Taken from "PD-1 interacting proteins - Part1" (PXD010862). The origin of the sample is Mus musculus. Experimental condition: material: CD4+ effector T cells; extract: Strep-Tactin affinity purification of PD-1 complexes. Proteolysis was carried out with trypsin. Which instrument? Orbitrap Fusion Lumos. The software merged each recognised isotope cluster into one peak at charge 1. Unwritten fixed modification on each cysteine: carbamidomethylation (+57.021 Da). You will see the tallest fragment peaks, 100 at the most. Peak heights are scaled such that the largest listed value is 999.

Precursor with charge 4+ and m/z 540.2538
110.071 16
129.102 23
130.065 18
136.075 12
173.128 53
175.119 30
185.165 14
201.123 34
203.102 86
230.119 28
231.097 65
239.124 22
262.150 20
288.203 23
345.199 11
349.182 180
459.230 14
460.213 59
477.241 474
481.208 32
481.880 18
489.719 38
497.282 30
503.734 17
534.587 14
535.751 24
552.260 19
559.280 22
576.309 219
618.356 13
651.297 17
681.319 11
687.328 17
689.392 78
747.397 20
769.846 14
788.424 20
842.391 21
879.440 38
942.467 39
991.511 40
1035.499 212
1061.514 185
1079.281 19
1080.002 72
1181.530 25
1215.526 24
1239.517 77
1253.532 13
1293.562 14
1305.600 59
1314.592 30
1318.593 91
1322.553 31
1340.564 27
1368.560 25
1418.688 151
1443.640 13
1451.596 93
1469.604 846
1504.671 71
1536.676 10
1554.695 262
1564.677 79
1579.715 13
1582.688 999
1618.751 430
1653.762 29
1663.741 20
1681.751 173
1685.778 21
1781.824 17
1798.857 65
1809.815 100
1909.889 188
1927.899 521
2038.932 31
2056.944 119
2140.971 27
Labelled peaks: none
ID: unidentified